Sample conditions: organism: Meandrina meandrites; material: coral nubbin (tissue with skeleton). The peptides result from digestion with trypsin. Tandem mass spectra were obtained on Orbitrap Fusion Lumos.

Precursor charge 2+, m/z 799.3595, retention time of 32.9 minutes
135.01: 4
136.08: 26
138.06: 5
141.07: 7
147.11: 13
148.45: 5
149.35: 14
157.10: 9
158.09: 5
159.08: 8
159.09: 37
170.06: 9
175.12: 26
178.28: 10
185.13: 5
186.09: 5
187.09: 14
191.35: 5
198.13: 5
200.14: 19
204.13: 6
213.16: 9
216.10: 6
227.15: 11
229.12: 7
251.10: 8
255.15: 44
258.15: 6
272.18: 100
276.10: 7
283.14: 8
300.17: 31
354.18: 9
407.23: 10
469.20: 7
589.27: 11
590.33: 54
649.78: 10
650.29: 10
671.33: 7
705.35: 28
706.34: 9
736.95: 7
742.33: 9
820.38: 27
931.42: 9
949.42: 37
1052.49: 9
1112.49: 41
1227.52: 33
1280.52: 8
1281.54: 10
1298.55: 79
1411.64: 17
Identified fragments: 136.08 (immonium Y) | 158.09 (y1-17) | 159.09 (immonium W) | 175.12 (y1) | 185.13 (LA internal) | 272.18 (a2) | 300.17 (b2) | 590.33 (y5) | 649.78 (y11^2) | 650.29 (y11^2 13C) | 705.35 (y6) | 820.38 (y7) | 931.42 (y8-18) | 949.42 (y8) | 1112.49 (y9) | 1227.52 (y10) | 1281.54 (y11-17) | 1298.55 (y11) | 1411.64 (y12)
Candidate: WLADYEDDGKTER
Estimated confidence: secure, 99%
Precursor mass error: -0.7 ppm; Share of listed intensity explained: 64%; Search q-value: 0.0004